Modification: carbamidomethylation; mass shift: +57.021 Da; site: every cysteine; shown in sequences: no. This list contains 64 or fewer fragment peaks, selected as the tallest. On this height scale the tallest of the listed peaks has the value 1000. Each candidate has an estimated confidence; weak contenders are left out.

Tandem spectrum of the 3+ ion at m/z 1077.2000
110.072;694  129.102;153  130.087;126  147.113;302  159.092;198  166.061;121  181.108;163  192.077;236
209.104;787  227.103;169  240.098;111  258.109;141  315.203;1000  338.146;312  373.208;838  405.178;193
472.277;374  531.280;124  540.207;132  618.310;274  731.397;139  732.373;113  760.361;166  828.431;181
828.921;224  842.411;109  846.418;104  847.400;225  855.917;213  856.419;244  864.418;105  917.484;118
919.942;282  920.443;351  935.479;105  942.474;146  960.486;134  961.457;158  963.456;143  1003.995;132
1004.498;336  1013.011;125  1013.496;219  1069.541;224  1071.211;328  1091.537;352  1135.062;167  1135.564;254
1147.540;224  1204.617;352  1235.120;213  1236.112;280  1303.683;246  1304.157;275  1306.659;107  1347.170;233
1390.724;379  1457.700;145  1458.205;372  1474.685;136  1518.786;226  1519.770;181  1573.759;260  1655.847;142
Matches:
- SSTFLSHSISNQANVHQSVISSWLSTDPAK as its M+1 isotope, likely
Assignments:
110.072;694[immonium H]  129.102;153[y1-H2O]  130.087;126[y1-NH3]  147.113;302[y1]  159.092;198[immonium W]  166.061;121[none]  181.108;163[none]  192.077;236[none]
209.104;787[none]  227.103;169[none]  240.098;111[none]  258.109;141[b3-H2O]  315.203;1000[y3]  338.146;312[none]  373.208;838[none]  405.178;193[b4-H2O]
472.277;374[none]  531.280;124[y5]  540.207;132[none]  618.310;274[y6]  731.397;139[y7]  732.373;113[a7]  760.361;166[b7]  828.431;181[y15++]
828.921;224[none]  842.411;109[none]  846.418;104[none]  847.400;225[b8]  855.917;213[b16++]  856.419;244[b16++ 13C]  864.418;105[none]  917.484;118[y8]
919.942;282[b17++]  920.443;351[b17++ 13C]  935.479;105[none]  942.474;146[b9-H2O]  960.486;134[b9]  961.457;158[none]  963.456;143[b18++]  1003.995;132[b19-H2O++]
1004.498;336[y9]  1013.011;125[b19++]  1013.496;219[none]  1069.541;224[b20++]  1071.211;328[prec-NH3+++]  1091.537;352[y10]  1135.062;167[y21++]  1135.564;254[y21++ 13C]
1147.540;224[b22-H2O++]  1204.617;352[y11]  1235.120;213[y23++]  1236.112;280[none]  1303.683;246[y12]  1304.157;275[none]  1306.659;107[none]  1347.170;233[y25++]
1390.724;379[y13]  1457.700;145[b27++]  1458.205;372[b27++ 13C]  1474.685;136[b14]  1518.786;226[y14]  1519.770;181[none]  1573.759;260[b15]  1655.847;142[y15]

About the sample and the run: The sample material stems from Homo sapiens. The enzyme used for digestion was trypsin. The technique used to fragment the peptides was HCD.